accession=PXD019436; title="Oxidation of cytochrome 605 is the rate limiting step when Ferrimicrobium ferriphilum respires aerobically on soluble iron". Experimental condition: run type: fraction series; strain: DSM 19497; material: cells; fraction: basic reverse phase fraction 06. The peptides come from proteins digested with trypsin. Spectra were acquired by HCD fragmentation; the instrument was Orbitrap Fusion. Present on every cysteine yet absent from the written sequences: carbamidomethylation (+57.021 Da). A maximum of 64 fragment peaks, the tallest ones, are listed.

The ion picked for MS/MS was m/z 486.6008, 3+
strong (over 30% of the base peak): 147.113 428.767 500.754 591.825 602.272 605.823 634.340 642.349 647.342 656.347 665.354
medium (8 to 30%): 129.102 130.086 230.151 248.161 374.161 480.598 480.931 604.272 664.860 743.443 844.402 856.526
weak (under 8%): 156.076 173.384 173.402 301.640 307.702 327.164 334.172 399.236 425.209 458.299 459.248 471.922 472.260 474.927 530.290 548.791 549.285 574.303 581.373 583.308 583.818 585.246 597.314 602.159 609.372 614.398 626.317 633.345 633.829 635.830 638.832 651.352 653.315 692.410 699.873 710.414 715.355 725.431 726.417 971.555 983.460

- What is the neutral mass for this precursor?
  Multiplying (m/z − 1.00728) by 3 gives a neutral mass of 1456.781 Da.

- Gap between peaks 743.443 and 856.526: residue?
  The gap amounts to 113.083; the matching residue is leucine or isoleucine (L/I) at residue mass 113.084.

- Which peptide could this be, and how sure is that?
  - RGCLDIERPITK, probability 99%

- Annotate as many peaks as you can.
  - y1-H2O, 129.102
- y1-NH3, 130.086
- y1, 147.113
- y2-H2O, 230.151
- y2, 248.161
- b5^2, 301.640
- y5^2, 307.702
- b3, 374.161
- internal IER, 399.236
- y7^2, 428.767
- y4, 458.299
- prec-H2O^3, 480.598
- prec-NH3^3, 480.931
- b8^2, 500.754
- b9^2, 549.285
- b5-NH3, 585.246
- b10-NH3^2, 597.314
- b5, 602.272
- b10^2, 605.823
- y5, 614.398
- y11-H2O^2, 642.349
- b11-H2O^2, 647.342
- y11^2, 651.352
- b11^2, 656.347
- b6, 715.355
- y6-H2O, 725.431
- y6-NH3, 726.417
- y6, 743.443
- b7, 844.402
- y7, 856.526
- y8, 971.555

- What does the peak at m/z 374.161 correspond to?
  m/z 374.161 is b3: the first 3 residues (RGC), charge 1+.

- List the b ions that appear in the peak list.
  b3, b5, b6, b7, b8, b9, b10 and b11.